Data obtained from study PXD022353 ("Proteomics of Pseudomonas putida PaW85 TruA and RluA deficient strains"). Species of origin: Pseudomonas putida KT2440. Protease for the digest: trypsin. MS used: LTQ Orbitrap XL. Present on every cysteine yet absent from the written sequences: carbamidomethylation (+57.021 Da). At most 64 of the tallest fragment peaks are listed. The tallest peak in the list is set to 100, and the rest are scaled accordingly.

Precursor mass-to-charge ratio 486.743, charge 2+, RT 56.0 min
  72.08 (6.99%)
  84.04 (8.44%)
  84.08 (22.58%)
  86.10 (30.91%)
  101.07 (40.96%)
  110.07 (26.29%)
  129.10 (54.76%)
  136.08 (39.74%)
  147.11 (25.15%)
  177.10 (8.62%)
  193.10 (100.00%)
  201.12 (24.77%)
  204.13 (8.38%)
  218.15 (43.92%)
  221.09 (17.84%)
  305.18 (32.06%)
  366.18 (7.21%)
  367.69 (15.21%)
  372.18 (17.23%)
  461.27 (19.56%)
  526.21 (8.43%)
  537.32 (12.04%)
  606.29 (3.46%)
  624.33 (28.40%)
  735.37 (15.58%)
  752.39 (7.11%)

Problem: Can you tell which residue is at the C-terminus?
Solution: Residue: lysine (K).

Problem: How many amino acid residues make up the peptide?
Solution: 9 residues in total.

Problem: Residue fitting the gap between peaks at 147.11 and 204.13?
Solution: The residue matching the gap of 57.02 is glycine (G), residue mass 57.02.

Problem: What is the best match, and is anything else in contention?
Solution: GYQYGVTGK
Assignment confidence: 0.99

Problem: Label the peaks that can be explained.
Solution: immonium V = 72.08, immonium Q-NH3 = 84.04, immonium K-NH3 = 84.08, immonium Q = 101.07, y1-H2O = 129.10, immonium Y = 136.08, y1 = 147.11, a2 = 193.10, VT internal = 201.12, y2 = 204.13, b2 = 221.09, y3 = 305.18, y7-H2O 2+ = 367.69, y5 = 461.27, y6 = 624.33, y7-NH3 = 735.37, y7 = 752.39

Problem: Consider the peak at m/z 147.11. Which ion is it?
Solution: m/z 147.11 is identified as y1, representing the last residue (K), charge 1+.

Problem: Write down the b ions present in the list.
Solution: b2.

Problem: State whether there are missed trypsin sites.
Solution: None were missed.

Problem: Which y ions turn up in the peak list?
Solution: y1, y2, y3, y5, y6 and y7.